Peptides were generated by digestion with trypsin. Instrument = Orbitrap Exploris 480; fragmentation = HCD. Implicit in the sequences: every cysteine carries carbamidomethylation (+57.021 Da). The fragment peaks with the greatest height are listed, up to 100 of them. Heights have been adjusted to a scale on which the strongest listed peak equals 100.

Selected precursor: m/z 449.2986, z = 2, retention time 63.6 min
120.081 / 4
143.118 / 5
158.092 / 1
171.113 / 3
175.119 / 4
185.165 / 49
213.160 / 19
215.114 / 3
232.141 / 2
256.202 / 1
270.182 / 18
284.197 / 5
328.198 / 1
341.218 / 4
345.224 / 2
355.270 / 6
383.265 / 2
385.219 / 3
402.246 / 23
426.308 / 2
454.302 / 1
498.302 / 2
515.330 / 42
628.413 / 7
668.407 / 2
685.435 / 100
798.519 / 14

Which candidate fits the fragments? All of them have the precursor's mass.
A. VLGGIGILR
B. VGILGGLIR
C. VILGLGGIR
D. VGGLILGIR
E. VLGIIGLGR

(E)

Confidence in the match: almost certain, 99%
Peak annotations: 143.118 -> int(LG-CO), 158.092 -> y1-NH3, 171.113 -> int(LG), 175.119 -> y1, 185.165 -> a2, 213.160 -> b2, 215.114 -> y2-NH3, 232.141 -> y2, 270.182 -> b3, 284.197 -> int(LGI), 328.198 -> y3-NH3, 341.218 -> int(GIIG), 345.224 -> y3, 355.270 -> a4, 383.265 -> b4, 385.219 -> y4-NH3, 402.246 -> y4, 498.302 -> y5-NH3, 515.330 -> y5, 628.413 -> y6, 668.407 -> y7-NH3, 685.435 -> y7, 798.519 -> y8